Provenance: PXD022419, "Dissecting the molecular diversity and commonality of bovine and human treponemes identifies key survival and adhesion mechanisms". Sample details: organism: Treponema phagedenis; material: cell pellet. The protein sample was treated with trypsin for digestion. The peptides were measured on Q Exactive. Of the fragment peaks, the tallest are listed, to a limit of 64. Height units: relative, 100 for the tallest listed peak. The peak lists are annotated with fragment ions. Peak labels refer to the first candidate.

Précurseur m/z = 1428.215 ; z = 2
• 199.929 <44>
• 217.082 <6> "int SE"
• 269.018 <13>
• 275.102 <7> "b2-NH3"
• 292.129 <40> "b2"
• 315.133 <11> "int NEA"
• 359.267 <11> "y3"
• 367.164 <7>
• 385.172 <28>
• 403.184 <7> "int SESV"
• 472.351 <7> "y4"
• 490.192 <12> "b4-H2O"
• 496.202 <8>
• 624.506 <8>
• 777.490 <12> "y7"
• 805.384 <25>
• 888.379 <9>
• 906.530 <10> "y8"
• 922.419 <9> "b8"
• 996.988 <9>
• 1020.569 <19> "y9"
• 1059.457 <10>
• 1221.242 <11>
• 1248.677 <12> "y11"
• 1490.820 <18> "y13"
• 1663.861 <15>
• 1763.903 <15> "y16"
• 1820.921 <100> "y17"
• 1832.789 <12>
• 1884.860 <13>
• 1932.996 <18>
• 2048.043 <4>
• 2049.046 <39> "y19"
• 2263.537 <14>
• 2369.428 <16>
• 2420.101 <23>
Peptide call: YQSESVIDLGTGDIEDLNEASFLVLK (very likely)
Mods: none; Share of listed intensity explained: 54%; Cleavages seen: 12 of 25; Protein match: Tetratricopeptide repeat protein (FUT82_15070, A0A0B7GWD4); Residues: 562-587; Residues whose order the peaks leave open: Y1-Q2, S3-I7, T11-D13, I14-E15, D16-L17, A20-F22, V24-K26